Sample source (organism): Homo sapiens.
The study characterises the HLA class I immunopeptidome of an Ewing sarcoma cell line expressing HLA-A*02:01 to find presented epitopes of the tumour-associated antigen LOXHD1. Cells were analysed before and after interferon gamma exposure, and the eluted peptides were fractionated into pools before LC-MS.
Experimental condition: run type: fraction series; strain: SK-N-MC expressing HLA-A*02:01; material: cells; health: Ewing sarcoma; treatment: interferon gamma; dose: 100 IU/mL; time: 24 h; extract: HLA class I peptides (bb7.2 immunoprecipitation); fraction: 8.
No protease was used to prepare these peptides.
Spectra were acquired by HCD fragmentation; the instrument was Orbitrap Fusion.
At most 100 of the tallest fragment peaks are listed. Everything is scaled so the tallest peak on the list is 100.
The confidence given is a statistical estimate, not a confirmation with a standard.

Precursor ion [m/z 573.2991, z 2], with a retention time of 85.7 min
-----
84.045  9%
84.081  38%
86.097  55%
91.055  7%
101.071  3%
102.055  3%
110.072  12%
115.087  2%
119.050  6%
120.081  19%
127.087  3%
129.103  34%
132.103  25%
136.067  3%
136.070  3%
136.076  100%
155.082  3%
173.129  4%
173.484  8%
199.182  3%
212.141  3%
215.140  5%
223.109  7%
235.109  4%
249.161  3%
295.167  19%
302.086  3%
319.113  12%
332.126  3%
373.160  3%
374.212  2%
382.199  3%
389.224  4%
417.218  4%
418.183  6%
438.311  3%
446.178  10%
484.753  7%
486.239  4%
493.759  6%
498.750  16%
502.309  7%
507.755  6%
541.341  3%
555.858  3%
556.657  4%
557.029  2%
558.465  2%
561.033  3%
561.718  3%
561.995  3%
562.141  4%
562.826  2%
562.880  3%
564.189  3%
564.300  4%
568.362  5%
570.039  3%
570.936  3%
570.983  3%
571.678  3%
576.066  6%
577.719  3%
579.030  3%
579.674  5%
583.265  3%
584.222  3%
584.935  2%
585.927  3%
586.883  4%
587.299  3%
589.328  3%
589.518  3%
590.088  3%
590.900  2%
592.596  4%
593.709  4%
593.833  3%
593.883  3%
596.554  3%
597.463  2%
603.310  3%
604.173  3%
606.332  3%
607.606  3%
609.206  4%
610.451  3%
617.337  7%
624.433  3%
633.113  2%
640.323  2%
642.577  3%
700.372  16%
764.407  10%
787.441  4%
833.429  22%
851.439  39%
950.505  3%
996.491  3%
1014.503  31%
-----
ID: KM[Oxidation]LIDFSYL
Conf.: 0.99
Modified residues: oxidation on M2 | Elemental formula: C54H84N10O15S | Monoisotopic mass: 1144.5838 Da | Matched intensity: 57% | Backbone bonds with an ion: 6 of 8 | Source protein: Histone acetyltransferase KAT7 (KAT7, O95251) | Position in protein: 488-496 | Precursor neutral mass: 1144.584 Da | Order taken from the database: K1-L3
Peak identities: 132.103 y1+ +L; 295.167 y2+ +Y; 382.199 y3+ +S; 389.224 b3+ +KM[Oxidation]L; 502.309 b4+ +I; 617.337 b5+ +D; 764.407 b6+ +F; 851.439 b7+ +S; 1014.503 b8+ +Y; 507.755 b8++; 212.141 b2-CH4SO+; 438.311 b4-CH4SO+; 787.441 b7-CH4SO+; 833.429 b7-H2O+; 417.218 b7-H2O++; 950.505 b8-CH4SO+; 996.491 b8-H2O+; 498.750 b8-H2O++; 564.300 p-H2O++; 235.109 int(FS); 374.212 int(M[Oxidation]LI); 84.081 imm K-NH3; 86.097 imm L/I; 120.081 imm F; 136.076 imm Y